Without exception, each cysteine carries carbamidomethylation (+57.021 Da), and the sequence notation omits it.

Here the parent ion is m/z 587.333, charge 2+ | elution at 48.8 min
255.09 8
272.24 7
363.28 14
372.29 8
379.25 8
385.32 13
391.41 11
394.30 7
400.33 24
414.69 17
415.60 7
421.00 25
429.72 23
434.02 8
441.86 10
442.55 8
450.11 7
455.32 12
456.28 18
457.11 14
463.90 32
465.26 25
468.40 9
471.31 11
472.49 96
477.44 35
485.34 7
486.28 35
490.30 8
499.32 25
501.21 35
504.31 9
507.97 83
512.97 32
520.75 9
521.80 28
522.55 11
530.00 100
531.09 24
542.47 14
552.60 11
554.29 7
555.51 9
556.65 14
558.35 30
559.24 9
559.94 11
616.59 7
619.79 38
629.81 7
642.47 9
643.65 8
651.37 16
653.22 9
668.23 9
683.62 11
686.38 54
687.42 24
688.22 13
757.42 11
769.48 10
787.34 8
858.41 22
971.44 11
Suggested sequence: DRQTGKTAIAL, probability 0.99
Intensity explained: 33%; Backbone bonds with an ion: 9 of 10; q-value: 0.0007; Observed mass: 1172.651 Da
Labelled peaks: b(2)-NH3 (255.09), b(2) (272.24), a(3) (372.29), b(7)++ (394.30), b(3) (400.33), b(9)++ (486.28), b(4) (501.21), y(10)++ (530.00), b(5) (558.35), b(5) isotope (559.24), y(6) (616.59), b(6) (686.38), b(6) isotope (687.42), y(8)-NH3 (757.42), b(7)-H2O (769.48), b(7) (787.34), b(8) (858.41), b(9) (971.44)

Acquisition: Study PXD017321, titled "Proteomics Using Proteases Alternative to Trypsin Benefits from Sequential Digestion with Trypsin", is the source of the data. Species of origin: Schizosaccharomyces pombe OY26. MS instrument: LTQ Orbitrap Elite | fragmentation: CID. Fragment tolerance: 0.5 m/z.